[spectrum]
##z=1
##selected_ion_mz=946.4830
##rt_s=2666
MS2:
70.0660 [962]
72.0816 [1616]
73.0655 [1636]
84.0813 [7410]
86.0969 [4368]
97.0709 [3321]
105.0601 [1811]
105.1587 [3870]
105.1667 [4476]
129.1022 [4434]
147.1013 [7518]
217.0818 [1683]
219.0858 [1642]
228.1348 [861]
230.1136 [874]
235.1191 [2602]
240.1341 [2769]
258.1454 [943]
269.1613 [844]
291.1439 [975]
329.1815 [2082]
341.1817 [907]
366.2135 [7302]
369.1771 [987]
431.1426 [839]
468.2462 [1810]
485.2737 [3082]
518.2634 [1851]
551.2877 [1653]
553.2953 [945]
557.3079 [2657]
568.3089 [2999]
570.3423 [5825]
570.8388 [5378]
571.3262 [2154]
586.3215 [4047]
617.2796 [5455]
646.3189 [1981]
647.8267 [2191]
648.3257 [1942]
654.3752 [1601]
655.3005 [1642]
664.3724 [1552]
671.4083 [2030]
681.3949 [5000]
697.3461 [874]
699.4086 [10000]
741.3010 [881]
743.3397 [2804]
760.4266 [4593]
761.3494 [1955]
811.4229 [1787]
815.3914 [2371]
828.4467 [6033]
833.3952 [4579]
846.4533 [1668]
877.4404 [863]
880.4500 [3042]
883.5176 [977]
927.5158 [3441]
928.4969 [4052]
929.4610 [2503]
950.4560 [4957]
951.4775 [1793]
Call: GELTREEL 90%
Formula: C39H67N11O16; Calculated monoisotopic mass: 945.4767 Da; Error: -1.1 ppm; Explained intensity: 9%; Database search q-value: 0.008; Protein: DNA replication licensing factor MCM7 (MCM7, P33993); Neutral mass: 945.476 Da
Peak assignments: L/I immonium (86.0969) | b5 (557.3079) | y6 (760.4266) | b7 (815.3914) | precursor-NH3 (929.4610)

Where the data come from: Organism of origin: Homo sapiens. The sample: strain: HMy2.C1R transfected with HLA-B*40:02; material: B lymphoblastoid cells; extract: HLA class I-bound peptides (W6/32 immunoaffinity, acid elution). No protease was used to prepare these peptides. Fragmentation by HCD; spectra measured on Q Exactive.